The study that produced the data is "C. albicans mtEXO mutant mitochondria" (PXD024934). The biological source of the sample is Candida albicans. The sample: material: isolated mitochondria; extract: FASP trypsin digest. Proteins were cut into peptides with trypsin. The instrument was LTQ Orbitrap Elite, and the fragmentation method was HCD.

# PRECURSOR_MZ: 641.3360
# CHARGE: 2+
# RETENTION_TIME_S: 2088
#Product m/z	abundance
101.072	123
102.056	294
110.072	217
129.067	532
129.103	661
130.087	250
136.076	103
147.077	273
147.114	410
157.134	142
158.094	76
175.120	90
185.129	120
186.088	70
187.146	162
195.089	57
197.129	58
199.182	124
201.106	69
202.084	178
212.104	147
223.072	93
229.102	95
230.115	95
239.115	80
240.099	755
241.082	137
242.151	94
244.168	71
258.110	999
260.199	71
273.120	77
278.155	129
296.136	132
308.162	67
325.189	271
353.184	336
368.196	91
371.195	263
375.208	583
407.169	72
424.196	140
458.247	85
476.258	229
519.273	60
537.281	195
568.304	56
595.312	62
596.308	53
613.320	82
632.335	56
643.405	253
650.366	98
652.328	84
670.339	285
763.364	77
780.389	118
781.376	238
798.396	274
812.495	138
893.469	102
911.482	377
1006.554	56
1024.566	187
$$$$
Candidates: {"EQIIQGHTPMK": "99%"}
Modified residues: none | Calculated monoisotopic mass: 1280.6547 Da | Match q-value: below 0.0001 | Protein's organism: Candida albicans | Neutral mass: 1280.657 Da
Ions assigned: 147.114 y1, 278.155 y2, 375.208 y3, 476.258 y4, 613.320 y5, 670.339 y6, 798.396 y7, 911.482 y8, 1024.566 y9, 258.110 b2, 371.195 b3, 129.103 y1-H2O, 130.087 y1-NH3, 458.247 y4-H2O, 780.389 y7-H2O, 781.376 y7-NH3, 893.469 y8-H2O, 1006.554 y9-H2O, 568.304 y10-NH3^2, 240.099 b2-H2O, 241.082 b2-NH3, 353.184 b3-H2O, 595.312 b5-NH3, 652.328 b6-NH3, 102.056 a1, 230.115 a2, 632.335 precursor-H2O^2, 158.094 internal QG-CO, 186.088 internal QG, 195.089 internal GH, 201.106 internal PM-CO, 229.102 internal PM, 239.115 internal HT, 242.151 internal QI, 296.136 internal GHT, 424.196 internal QGHT, 101.072 imm(Q), 110.072 imm(H)